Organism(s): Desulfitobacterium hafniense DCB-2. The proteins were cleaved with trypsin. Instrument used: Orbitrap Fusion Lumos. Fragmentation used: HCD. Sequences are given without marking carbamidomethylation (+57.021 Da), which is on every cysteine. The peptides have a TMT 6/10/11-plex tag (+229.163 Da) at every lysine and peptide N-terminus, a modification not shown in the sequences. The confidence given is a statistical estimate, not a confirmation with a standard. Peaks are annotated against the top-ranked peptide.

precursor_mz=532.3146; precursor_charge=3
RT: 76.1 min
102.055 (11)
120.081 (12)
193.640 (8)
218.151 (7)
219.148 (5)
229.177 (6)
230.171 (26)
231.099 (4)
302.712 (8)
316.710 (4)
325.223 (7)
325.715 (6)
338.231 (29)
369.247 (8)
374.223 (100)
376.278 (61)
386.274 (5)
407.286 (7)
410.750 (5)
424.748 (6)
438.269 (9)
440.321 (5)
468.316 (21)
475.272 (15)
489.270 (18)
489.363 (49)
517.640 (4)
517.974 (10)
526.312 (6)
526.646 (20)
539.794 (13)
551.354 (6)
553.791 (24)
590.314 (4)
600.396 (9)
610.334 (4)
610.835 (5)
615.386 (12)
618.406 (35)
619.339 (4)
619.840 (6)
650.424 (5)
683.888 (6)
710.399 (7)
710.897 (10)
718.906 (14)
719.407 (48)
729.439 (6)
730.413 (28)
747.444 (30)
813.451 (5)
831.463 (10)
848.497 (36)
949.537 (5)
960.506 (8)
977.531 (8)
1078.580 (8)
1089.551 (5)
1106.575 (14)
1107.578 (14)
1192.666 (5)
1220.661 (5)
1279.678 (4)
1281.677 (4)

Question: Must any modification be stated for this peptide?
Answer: No, none.

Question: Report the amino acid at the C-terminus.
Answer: K, lysine.

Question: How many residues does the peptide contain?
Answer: Its length is 9 residues.

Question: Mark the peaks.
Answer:
m/z 376.278: y1
m/z 489.363: y2
m/z 618.406: y3
m/z 386.274: b1
m/z 193.640: b1(2+)
m/z 316.710: b3(2+)
m/z 747.444: b4
m/z 374.223: b4(2+)
m/z 424.748: b5(2+)
m/z 977.531: b6
m/z 489.270: b6(2+)
m/z 1106.575: b7
m/z 553.791: b7(2+)
m/z 610.334: b8(2+)
m/z 600.396: y3-18
m/z 729.439: y4-18
m/z 468.316: b2-17
m/z 615.386: b3-17
m/z 730.413: b4-17
m/z 831.463: b5-17
m/z 960.506: b6-17
m/z 1089.551: b7-17
m/z 949.537: a6
m/z 1078.580: a7
m/z 526.312: precursor-18(3+)
m/z 231.099: int TE
m/z 102.055: imm E
m/z 120.081: imm F
m/z 230.171: intact tag
m/z 610.835: b8(2+) 13C
m/z 1107.578: b7 13C

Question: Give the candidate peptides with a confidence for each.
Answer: RVFDTEELK, probability 99%